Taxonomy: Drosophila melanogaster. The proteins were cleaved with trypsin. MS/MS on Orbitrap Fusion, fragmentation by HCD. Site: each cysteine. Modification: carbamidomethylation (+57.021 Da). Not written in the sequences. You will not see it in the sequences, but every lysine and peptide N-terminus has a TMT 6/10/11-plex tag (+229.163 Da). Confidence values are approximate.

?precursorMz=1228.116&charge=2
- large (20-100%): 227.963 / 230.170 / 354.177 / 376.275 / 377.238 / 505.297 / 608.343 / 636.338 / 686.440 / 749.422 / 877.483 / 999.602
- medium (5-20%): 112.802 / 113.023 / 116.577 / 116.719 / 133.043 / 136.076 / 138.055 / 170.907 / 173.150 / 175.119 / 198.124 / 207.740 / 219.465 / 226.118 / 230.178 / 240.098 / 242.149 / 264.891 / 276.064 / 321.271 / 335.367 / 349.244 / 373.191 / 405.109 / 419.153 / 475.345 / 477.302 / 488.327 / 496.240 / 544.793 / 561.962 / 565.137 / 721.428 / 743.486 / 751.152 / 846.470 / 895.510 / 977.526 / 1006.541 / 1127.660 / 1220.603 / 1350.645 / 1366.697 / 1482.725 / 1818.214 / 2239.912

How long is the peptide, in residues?
Residue count: 16.

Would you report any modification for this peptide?
No, none to report.

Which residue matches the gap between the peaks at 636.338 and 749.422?
The distance between the peaks is 113.084, which fits the residue mass of leucine or isoleucine (L/I), 113.084.

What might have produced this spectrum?
FQMIQQTVCDECPNVK - 99%

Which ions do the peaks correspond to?
- 133.043: C(cam) immonium
- 230.170: cleaved tag
- 242.149: int IQ
- 276.064: int CD
- 349.244: a1
- 373.191: int QMI
- 376.275: y1
- 377.238: b1
- 405.109: int CDE
- 475.345: y2
- 477.302: a2
- 505.297: b2
- 565.137: int CDEC
- 608.343: a3
- 636.338: b3
- 686.440: y4
- 721.428: a4
- 749.422: b4
- 846.470: y5
- 877.483: b5

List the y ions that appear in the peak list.
y1, y2, y4 and y5.

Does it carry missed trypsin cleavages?
Zero missed sites.

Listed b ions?
b1, b2, b3, b4 and b5.